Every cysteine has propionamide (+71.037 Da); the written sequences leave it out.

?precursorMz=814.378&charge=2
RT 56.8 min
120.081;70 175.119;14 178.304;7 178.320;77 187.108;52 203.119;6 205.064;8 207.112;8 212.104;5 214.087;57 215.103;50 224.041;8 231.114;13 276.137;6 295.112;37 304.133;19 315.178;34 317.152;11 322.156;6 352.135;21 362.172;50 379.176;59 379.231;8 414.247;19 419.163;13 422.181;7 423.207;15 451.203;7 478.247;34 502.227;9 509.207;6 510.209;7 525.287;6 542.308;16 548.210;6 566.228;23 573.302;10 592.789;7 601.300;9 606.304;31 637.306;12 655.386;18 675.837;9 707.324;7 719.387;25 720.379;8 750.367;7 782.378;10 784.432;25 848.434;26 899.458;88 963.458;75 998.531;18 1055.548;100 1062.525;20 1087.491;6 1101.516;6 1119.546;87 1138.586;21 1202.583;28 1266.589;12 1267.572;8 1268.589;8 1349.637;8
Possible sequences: {"DVFM[+15.9949]GVDELQVGM[+15.9949]R": 0.99}
Mods: oxidation on M4 and oxidation on M13
Molecular formula: C68H110N18O24S2
Measured neutral mass: 1626.741 Da
Interpreted peaks: 120.081 = F immonium, 175.119 = y1, 187.108 = a2, 205.064 = int(M[+15.9949]G), 215.103 = b2, 295.112 = int(FM[+15.9949]), 304.133 = int(M[+15.9949]GV), 315.178 = y3-64, 322.156 = y2, 352.135 = int(FM[+15.9949]G), 362.172 = b3, 379.176 = y3, 414.247 = y4-64, 419.163 = int(M[+15.9949]GVD), 451.203 = int(VFM[+15.9949]G), 478.247 = y4, 502.227 = b5-64, 509.207 = b4, 542.308 = y5-64, 566.228 = b5, 601.300 = b6-64, 606.304 = y5, 655.386 = y6-64, 707.324 = y12^2+, 719.387 = y6, 782.378 = p-64^2+, 784.432 = y7-64, 848.434 = y7, 899.458 = y8-64, 963.458 = y8, 998.531 = y9-64, 1055.548 = y10-64, 1062.525 = y9, 1119.546 = y10, 1202.583 = y11-64, 1266.589 = y11

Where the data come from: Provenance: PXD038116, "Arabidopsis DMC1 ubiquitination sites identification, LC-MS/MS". In vitro ubiquitinated recombinant DMC1 reduced with DTT, alkylated with acrylamide, FASP trypsin digestion; nanoLC (EASY-nLC 1200, C18) on Orbitrap Fusion Lumos, data-dependent HCD MS/MS. Conditions of this sample: organism: Arabidopsis thaliana; material: recombinant DMC1 protein purified from Escherichia coli; treatment: in vitro ubiquitination assay. For digestion, trypsin was used. The peptides were measured on Orbitrap Fusion Lumos.